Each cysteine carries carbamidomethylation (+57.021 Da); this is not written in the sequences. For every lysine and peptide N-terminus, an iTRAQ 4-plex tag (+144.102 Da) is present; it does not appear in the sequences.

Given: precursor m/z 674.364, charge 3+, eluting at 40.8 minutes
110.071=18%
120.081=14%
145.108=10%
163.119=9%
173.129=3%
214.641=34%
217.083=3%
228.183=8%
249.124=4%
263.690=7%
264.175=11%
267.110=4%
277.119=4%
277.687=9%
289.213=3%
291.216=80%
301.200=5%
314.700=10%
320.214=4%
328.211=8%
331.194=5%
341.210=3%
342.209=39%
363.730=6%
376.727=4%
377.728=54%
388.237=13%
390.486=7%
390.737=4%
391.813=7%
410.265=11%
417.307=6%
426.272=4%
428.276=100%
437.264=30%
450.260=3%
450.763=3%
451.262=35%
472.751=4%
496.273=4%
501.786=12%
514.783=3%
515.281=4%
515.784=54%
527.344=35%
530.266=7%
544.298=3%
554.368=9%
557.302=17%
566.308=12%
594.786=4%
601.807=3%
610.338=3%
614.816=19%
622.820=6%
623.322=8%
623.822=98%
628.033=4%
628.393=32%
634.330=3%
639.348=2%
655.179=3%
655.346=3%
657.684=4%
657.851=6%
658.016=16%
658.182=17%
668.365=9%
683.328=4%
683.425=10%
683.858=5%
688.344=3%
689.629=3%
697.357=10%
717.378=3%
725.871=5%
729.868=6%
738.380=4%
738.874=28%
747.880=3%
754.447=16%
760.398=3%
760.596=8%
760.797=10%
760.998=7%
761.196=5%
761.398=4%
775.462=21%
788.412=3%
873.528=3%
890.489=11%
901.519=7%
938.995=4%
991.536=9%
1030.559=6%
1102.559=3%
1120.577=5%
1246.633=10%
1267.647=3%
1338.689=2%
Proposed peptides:
1. KHEAFETDFTVHK	0.99
Mods: only the fixed ones
Protein's organism: Homo sapiens
Neutral mass: 2020.070 Da
What each peak is: 110.071: imm(H), 120.081: imm(F), 145.108: whole tag, 214.641: y2^2, 217.083: TD internal, 249.124: FT internal, 264.175: y3^2, 267.110: HE internal, 277.119: FE internal, 277.687: b2^2, 291.216: y1, 314.700: y4^2, 342.209: b3^2, 377.728: b4^2, 388.237: y5^2, 410.265: y2-H2O, 417.307: b1, 428.276: y2, 451.262: b5^2, 496.273: y7^2, 515.784: b6^2, 527.344: y3, 554.368: b2, 557.302: b7-H2O^2, 566.308: b7^2, 614.816: b8-H2O^2, 623.822: b8^2, 628.393: y4, 634.330: y9^2, 668.365: precursor-H2O^3, 688.344: b9-H2O^2, 697.357: b9^2, 738.874: b10-H2O^2, 747.880: b10^2, 754.447: b4, 775.462: y5, 788.412: b11-H2O^2, 873.528: a5, 890.489: y6, 901.519: b5, 991.536: y7, 1030.559: b6, 1102.559: y8-H2O, 1120.577: y8, 1246.633: b8, 1267.647: y9, 1338.689: y10

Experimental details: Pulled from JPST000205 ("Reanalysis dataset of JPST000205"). The biological source of the sample is Homo sapiens. The sample: strain: HCT116; material: cells; health: colorectal cancer; itraq mix: metastatic clone (116, 117) vs non-metastatic parent clone (114, 115). For digestion, trypsin was used. These spectra were measured on LTQ Orbitrap Velos.